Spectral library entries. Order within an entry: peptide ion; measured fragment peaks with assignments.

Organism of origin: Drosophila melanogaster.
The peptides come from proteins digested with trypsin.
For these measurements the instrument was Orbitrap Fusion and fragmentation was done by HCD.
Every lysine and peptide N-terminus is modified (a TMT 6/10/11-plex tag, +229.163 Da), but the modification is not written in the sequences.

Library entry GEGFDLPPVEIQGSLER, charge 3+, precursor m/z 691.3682
120.081 14 imm(F)
136.076 11
158.092 2 y1-NH3
169.133 10
175.119 9 y1
197.128 6
201.123 2
215.139 2
216.098 2
229.118 2
230.113 2
230.170 28 intact tag
240.134 2
248.180 3
272.172 2
273.212 5
279.676 3
287.134 2 y2-NH3
287.191 2 b1
294.181 3 int PPV
301.207 19
326.171 8 int DLP
331.217 2
344.213 5
376.275 18
386.296 6
411.739 2
414.291 30
416.234 4 b2
423.223 7 int DLPP
430.286 5
446.249 2
447.312 7
457.297 5
473.255 7 b3
480.313 2
499.380 2
504.277 2 y4
516.333 6
527.375 12
528.334 15
530.350 2
558.344 23
561.298 10 y5
561.359 6
579.368 3
580.332 3
587.371 3
592.329 4 a4
598.319 5
599.387 2
605.381 6
612.316 3
612.834 5 y11++
613.334 9
620.323 7 b4
627.344 3
633.376 11
637.351 2
643.434 3
663.366 5
671.347 2 y6-H2O
671.429 21
672.329 3 y6-NH3
675.402 27
679.396 3
689.357 10 y6
693.841 3
694.408 3
702.846 3
716.413 3
734.424 5
735.351 100 b5
744.408 3
752.381 4
755.477 5
762.419 12
802.441 12 y7
820.439 4 a6
822.472 11
842.509 10
848.435 27 b6
861.488 3
867.550 5
891.493 4
909.504 4
913.473 2 y8-H2O
931.484 14 y8
992.539 2
1030.552 7 y9
1093.611 8
1110.589 2
1123.571 3
1127.604 23 y10
1128.607 25 y10 M+1
1195.631 2
1206.695 4
1224.659 4 y11
1225.661 5 y11 M+1
1402.814 2
How sure: 99%

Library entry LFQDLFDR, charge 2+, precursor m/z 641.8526
120.081 23 imm(F)
157.108 2 y1-H2O
158.056 3
158.092 9 y1-NH3
165.102 1
173.150 2
175.119 79 y1
175.156 1
176.159 3
186.153 3
188.160 4
201.123 2 int DL-CO
212.103 1
227.066 1
229.118 2 int DL
229.167 1
230.113 2
230.170 55 intact tag
233.165 4 int LF-CO
235.107 2 int FD-CO
244.093 4 int QD
255.109 3
261.159 2 int LF
263.102 4 int FD
273.119 14 y2-NH3
276.134 4 int FQ
290.146 5 y2
309.694 2
315.259 20 a1
343.254 31 b1
357.177 2 int QDL
367.207 2
374.134 3
376.186 2 int DLF
376.275 4
391.161 11 int FQD
402.177 2
420.187 9 y3-NH3
437.214 5 y3
459.224 1
462.327 4 a2
476.250 2
487.218 1
490.322 20 b2
504.245 4 int FQDL
507.349 4
528.334 2
533.272 4 y4-NH3
546.381 1
550.298 68 y4
576.282 1
590.386 3 a3
618.381 13 b3
620.842 1
632.848 2 p-H2O++
635.407 2
636.388 1
644.379 2
648.297 3 y5-NH3
659.356 2
661.423 5
665.325 6 y5
716.381 3 b4-NH3
732.405 2
733.408 100 b4
757.466 2
758.424 2
775.373 1 y6-H2O
776.355 2 y6-NH3
793.384 6 y6
818.497 5 a5
846.492 22 b5
923.425 1 y7-NH3
940.452 25 y7
951.463 1
953.470 1
965.566 3 a6
993.560 6 b6
1053.536 11
1107.547 5
1108.595 14 b7
1110.555 5
1124.573 19
1125.572 43
1127.580 36
How sure: 99%

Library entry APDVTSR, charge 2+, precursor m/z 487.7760
132.077 2
154.062 3
157.109 3 y1-H2O
158.093 23 y1-NH3
173.150 3
175.119 79 y1
175.156 2
176.160 5
183.113 5
185.093 2
186.088 3
186.153 6
188.160 8
189.088 2
201.124 5
211.108 2
213.088 14
214.119 3
226.083 5
226.119 3
227.104 3
229.119 3
229.187 2
230.171 100 intact tag
243.109 7
245.125 14 y2-NH3
251.115 2
252.099 4
256.176 4
257.161 3
262.152 5 y2
268.141 6
269.125 7
273.213 27 a1
286.152 11
301.208 41 b1
301.244 18
303.178 7
307.105 2
312.156 9 int PDV
323.136 3
324.120 2
325.152 3
329.240 26
342.178 2
346.173 7 y3-NH3
348.131 4
348.201 2
363.200 4 y3
365.158 3
366.142 6
376.277 7
383.169 8
395.194 3
400.195 12
413.205 4 int PDVT
417.222 4
418.242 4
430.288 9
441.304 4
444.258 4 y4-H2O
445.242 2 y4-NH3
458.283 63
462.269 57 y4
465.766 4
475.346 3
478.773 9 p-H2O++
513.289 69 b3
516.291 17
529.357 8
539.341 3
545.316 3
557.352 22
560.270 2 y5-NH3
562.379 5
574.379 4
577.297 3 y5
584.363 2 a4
612.358 19 b4
643.401 4
645.335 12
657.323 4 y6-NH3
669.381 3
671.396 16
674.350 25 y6
685.412 2 a5
688.423 3
690.438 6
695.396 4 b5-H2O
713.407 7 b5
744.404 5
745.390 4
798.415 2
799.415 6
801.420 4
802.425 5
815.442 6
816.439 28
817.438 37
819.446 38
How sure: 99%

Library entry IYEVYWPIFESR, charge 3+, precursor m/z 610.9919
120.081 9 imm(F)
132.081 9
136.076 17 imm(Y)
148.039 2
152.071 2
158.092 2 y1-NH3
159.092 100 imm(W)
167.081 8
170.060 6
175.119 4 y1
183.149 10
185.092 3
187.086 5
211.144 6
213.087 4
230.170 22 intact tag
233.128 5
233.164 3
245.124 3 y2-NH3
257.147 2
260.139 3
262.151 11 y2
270.124 2
277.118 2
280.165 5
287.191 2
288.134 3
289.133 3
292.665 2
299.102 4
306.160 4
315.259 4 a1
331.254 1
343.254 10 b1
355.070 3
356.069 4
358.212 2 int PIF
363.201 2
374.702 2 y6++
375.271 1
375.702 4
376.275 62
381.212 4
388.239 5
391.193 2 y3
402.254 4
403.244 2
409.207 9
416.234 27
427.217 2
487.344 2
488.357 2
489.359 66
505.317 9
505.771 2
513.286 9
515.338 14
521.235 2 y4-NH3
538.261 14 y4
556.328 17
566.313 2
575.807 4
583.322 2
584.323 73
584.838 1
589.805 5 y9-H2O++
607.365 7 a3
618.401 10
635.359 43 b3
636.427 58
651.345 8 y5
694.395 2
706.433 6 a4
730.387 2 y6-H2O
731.366 2 y6-NH3
731.485 5
734.428 31 b4
740.412 1
748.398 37 y6
750.398 27
768.408 9
796.403 15
813.434 2
822.507 16
841.429 16
863.482 3
869.496 4 a5
881.492 11
897.491 14 b5
909.487 12
923.555 4
933.538 1
934.478 4 y7
964.529 6
966.500 3
982.539 5
992.524 22
1010.534 20
1101.543 3
1168.620 2
How sure: 99%

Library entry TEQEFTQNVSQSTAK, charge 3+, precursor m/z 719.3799
120.081 25 imm(F)
136.062 2
169.097 2
171.077 2
181.061 5
186.124 7 int NV-CO
198.087 5 int SQ-H2O
199.072 3
212.103 3 int TQ-H2O
214.119 5 int NV
216.098 10 int SQ
221.129 2 int FT-CO
225.098 4
226.082 8
230.114 11 int TQ
230.170 25 intact tag
231.113 7 int FT-H2O
243.109 9 int QN
248.181 2
249.123 4 int FT
268.093 2
280.129 2
285.119 2 int SQS-H2O
294.663 3
297.156 2
299.135 2
301.151 2 int NVS
303.130 2 int SQS
325.151 2
327.130 6
331.218 6 b1
342.145 3
342.177 2 int QNV
344.157 7 int TQN
359.172 2
359.185 6
360.156 2
373.224 4 y5-H2O++
376.276 46 y1
394.172 2
432.266 2 a2
432.719 3
447.313 48 y2
460.241 2
460.260 19 b2
474.237 11
477.287 3
477.323 2
482.751 6
483.242 13
530.351 3 y3-H2O
538.267 4
546.780 5
548.361 41 y3
550.310 2
560.325 4 a3
572.778 2
586.775 4
588.320 32 b3
595.289 3
595.781 4
599.372 9
604.294 7
617.383 5 y4-H2O
634.391 2
635.393 66 y4
653.828 8
688.832 2
689.368 15 a4
699.352 2 b4-H2O
700.334 3 b4-NH3
716.359 3
717.363 100 b4
745.443 4 y5-H2O
746.425 10 y5-NH3
763.452 17 y5
797.436 2
814.464 3
815.445 3
832.474 7 y6-H2O
833.455 3 y6-NH3
836.437 15 a5
846.421 3 b5-H2O
850.485 60 y6
864.432 61 b5
921.453 5
937.485 6 a6
947.469 16 b6-H2O
949.553 6 y7
965.479 30 b6
982.506 5
1063.596 4 y8
1065.543 4 a7
1075.527 5 b7-H2O
1093.538 18 b7
1162.560 2
1179.586 3 a8
1190.557 3 b8-NH3
1207.581 20 b8
1306.650 3 b9
How sure: 99%